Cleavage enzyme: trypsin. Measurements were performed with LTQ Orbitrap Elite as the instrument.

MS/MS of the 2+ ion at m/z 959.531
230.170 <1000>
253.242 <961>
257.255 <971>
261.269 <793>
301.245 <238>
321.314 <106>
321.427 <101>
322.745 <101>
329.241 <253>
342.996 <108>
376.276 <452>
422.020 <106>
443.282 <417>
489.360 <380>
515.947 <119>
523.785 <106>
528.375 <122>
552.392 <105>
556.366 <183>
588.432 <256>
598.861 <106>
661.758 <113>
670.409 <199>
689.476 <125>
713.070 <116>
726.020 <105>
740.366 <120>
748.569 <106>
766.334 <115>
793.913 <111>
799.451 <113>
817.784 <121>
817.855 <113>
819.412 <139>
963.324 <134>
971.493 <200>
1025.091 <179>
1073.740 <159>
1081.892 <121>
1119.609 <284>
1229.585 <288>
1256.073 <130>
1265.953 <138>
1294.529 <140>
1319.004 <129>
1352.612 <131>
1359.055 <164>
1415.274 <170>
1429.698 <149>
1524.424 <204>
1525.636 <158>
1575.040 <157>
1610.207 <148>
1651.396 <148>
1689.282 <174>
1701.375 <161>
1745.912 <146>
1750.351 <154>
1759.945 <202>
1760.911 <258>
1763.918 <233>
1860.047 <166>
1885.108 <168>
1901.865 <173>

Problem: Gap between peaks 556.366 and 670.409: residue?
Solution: The spacing of 114.043 matches asparagine (N), whose residue mass is 114.043.

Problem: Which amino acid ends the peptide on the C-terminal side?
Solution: Lysine, written K.

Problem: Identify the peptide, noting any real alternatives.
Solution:
#1 (tmt)-VNINEGDEETVIK(tmt) (confidence 99%)

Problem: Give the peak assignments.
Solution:
m/z 376.276: y1
m/z 489.360: y2
m/z 588.432: y3
m/z 689.476: y4
m/z 1119.609: y8
m/z 329.241: b1
m/z 443.282: b2
m/z 556.366: b3
m/z 670.409: b4
m/z 799.451: b5
m/z 971.493: b7
m/z 1229.585: b9
m/z 1429.698: b11
m/z 301.245: a1
m/z 528.375: a3
m/z 230.170: whole tag

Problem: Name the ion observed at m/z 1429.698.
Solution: The peak at m/z 1429.698 belongs to b11, i.e. the first 11 residues (VNINEGDEETV), charge 1+.

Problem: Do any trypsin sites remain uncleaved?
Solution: The peptide contains none.